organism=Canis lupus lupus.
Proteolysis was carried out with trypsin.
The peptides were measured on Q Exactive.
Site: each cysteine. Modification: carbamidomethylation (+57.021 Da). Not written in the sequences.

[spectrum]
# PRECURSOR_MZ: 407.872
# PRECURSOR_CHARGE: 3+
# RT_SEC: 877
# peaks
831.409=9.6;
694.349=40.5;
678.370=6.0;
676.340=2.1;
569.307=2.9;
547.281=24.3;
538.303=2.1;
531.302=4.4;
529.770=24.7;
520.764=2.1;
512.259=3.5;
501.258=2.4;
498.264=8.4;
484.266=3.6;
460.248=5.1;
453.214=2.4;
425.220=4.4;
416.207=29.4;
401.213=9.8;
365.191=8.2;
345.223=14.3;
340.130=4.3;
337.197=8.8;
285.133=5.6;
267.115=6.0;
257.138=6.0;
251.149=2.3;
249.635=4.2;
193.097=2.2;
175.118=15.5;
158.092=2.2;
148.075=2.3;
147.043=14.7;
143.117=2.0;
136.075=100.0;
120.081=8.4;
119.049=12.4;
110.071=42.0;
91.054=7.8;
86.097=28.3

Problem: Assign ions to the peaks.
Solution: 175.12 y1, 345.22 y3, 460.25 y4, 547.28 y5, 694.35 y6, 831.41 y7, 416.21 y7(2+), 501.26 y9(2+), 529.77 y10(2+), 158.09 y1-NH3, 676.34 y6-H2O, 520.76 y10-H2O(2+), 193.10 a2, 251.15 LH internal, 257.14 HF-CO internal, 285.13 HF internal, 365.19 GGLH internal, 86.10 immonium L/I, 110.07 immonium H, 120.08 immonium F, 136.08 immonium Y

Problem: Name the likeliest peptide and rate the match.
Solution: YGGLHFSDAVR [firm]

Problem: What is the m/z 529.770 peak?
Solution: mz=529.770; ion=y10(2+); description=the last 10 residues (GGLHFSDAVR), charge 2+